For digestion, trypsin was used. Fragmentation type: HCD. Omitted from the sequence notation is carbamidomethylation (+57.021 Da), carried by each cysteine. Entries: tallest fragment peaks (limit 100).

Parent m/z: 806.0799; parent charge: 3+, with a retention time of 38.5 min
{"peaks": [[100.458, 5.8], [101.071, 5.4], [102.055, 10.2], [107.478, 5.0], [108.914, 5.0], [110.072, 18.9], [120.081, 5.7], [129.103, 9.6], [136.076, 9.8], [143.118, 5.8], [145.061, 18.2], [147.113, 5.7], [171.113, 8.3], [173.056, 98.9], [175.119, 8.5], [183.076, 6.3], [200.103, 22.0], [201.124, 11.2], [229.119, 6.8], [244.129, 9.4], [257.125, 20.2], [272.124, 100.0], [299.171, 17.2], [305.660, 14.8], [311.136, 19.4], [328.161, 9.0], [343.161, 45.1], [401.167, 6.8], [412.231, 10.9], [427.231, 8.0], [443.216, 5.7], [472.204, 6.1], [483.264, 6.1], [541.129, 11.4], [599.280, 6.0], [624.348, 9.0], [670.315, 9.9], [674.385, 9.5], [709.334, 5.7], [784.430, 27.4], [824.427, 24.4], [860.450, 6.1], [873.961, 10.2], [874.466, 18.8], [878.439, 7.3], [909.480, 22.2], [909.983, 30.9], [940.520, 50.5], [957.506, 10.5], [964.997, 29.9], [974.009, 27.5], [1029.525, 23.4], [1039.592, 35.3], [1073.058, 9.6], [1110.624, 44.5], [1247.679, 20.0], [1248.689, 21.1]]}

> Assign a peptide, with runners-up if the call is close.
[Carbamyl]-EVAQQAVDADVHAVGVSTLAAGHK (prob. 0.90)

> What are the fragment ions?
  272.124 b_2
  173.056 b_1
  940.520 y_10
  343.161 b_3
  1110.624 y_12
  1039.592 y_11
  909.983 y_19 2+ iso1
  964.997 y_20-NH3 2+
  784.430 y_8
  824.427 y_17 2+
  1029.525 b_21-H2O 2+
  909.480 y_19 2+
  200.103 internal AQ
  1248.689 y_13 iso1
  257.125 internal QQ
  1247.679 y_13
  110.072 Imm-H
  874.466 y_18 2+ iso1
  145.061 a_1
  299.171 internal VAQ
  412.231 y_4
  102.055 Imm-E
  873.961 y_18 2+
  670.315 b_6
  1073.058 y_22 2+
  129.103 y_1-H2O
  244.129 a_2
  328.161 internal AQQ
  624.348 y_13 2+
  171.113 internal VA
  427.231 internal VAQQ
  401.167 internal VDAD
  483.264 y_5
  599.280 b_5
  143.118 internal VA-CO
  147.113 y_1
  101.071 Imm-Q

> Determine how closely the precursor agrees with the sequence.
Theoretical m/z 806.0787; mass error +1.5 ppm.

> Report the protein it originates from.
Methylmalonyl-CoA mutase, mitochondrial (Mmut, P16332), residues 654 to 677.